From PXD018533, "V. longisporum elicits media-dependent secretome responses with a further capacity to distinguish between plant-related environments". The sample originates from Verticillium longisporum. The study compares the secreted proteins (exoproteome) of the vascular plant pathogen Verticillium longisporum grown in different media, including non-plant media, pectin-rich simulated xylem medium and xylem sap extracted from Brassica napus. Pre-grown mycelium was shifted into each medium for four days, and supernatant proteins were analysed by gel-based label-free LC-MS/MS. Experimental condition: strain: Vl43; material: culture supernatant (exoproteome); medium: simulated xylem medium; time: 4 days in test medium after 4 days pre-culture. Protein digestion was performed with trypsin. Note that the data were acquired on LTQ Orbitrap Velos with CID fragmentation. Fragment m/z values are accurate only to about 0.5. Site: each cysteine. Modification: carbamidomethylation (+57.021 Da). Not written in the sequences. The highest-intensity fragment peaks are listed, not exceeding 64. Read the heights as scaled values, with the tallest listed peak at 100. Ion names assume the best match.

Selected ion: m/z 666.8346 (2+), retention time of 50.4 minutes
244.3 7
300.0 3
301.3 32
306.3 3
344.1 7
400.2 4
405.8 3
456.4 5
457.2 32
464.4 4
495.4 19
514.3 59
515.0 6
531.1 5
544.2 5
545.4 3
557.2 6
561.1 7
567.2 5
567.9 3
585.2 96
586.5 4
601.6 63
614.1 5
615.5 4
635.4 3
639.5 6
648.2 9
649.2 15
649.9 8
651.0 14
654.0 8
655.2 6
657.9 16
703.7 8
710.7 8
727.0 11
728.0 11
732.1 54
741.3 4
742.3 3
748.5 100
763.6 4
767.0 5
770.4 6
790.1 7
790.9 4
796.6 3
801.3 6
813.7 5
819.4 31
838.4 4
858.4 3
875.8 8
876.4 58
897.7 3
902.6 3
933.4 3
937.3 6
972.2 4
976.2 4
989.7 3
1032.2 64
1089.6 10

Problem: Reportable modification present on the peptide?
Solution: Yes, the peptide is modified: cyclisation to pyroglutamate on the N-terminus.

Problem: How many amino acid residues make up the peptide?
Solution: It contains 14 residues.

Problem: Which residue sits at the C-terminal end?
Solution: Lysine (K)

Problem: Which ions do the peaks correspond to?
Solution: y2 at 244.3 | y4 at 400.2 | y7 at 601.6 | y8 at 748.5 | y10 at 876.4 | y11²⁺ at 495.4 | b3 at 344.1 | b6 at 585.2 | b7 at 732.1 | b10 at 933.4 | b12 at 1089.6 | b6-H2O at 567.2 | a6 at 557.2 | y3 or y7²⁺ at 301.3 | b4 or y5 at 457.2 | y6 or b5 at 514.3 | y9 or b8 at 819.4 | precursor-H2O²⁺ at 657.9

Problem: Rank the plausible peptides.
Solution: (pyro)-QTMLGAFSGGVGPK
Conf.: 99%

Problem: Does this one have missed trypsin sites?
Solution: Zero missed sites.

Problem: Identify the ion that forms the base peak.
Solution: The signal at m/z 748.5 corresponds to y8, namely the last 8 residues (FSGGVGPK), charge 1+.

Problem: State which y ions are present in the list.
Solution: y2, y4, y7, y8, y10 and y11.

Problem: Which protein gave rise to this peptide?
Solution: NLP effector protein 10 like (HYQ45_007138, A0A8I3AS55), residues 217 to 230 (shared; other genes: 3).